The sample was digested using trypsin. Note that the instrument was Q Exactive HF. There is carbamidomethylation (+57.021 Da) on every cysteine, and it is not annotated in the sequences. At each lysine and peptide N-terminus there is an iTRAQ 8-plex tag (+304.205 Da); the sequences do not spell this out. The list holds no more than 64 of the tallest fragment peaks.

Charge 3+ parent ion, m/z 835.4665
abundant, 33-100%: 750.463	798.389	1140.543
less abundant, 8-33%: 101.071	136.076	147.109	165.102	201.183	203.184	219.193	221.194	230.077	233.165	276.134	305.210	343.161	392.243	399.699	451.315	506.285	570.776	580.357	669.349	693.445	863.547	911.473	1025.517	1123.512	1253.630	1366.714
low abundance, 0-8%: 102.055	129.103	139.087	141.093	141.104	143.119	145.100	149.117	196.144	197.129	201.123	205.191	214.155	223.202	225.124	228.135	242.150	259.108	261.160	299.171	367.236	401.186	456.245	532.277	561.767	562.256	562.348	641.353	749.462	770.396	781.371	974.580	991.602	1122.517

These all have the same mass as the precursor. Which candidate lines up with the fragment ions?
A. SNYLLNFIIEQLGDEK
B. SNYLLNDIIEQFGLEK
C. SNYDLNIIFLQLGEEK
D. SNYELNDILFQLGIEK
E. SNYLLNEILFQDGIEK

Option D.

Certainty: 99%
Fragment ions:
  101.071 immonium Q
  102.055 immonium E
  136.076 immonium Y
  214.155 QL-CO internal
  228.135 LN internal
  230.077 ND internal
  233.165 LF-CO internal
  242.150 QL internal
  261.160 LF internal
  276.134 FQ internal
  299.171 QLG internal
  305.210 whole tag
  343.161 LND internal
  392.243 b1
  451.315 y1
  456.245 LNDI internal
  506.285 b2
  562.348 y2-H2O
  580.357 y2
  641.353 a3
  669.349 b3
  693.445 y3
  750.463 y4
  770.396 a4
  781.371 b4-NH3
  798.389 b4
  863.547 y5
  911.473 b5
  974.580 y6-NH3
  991.602 y6
  1025.517 b6
  1123.512 b7-NH3
  1140.543 b7
  1253.630 b8
  1366.714 b9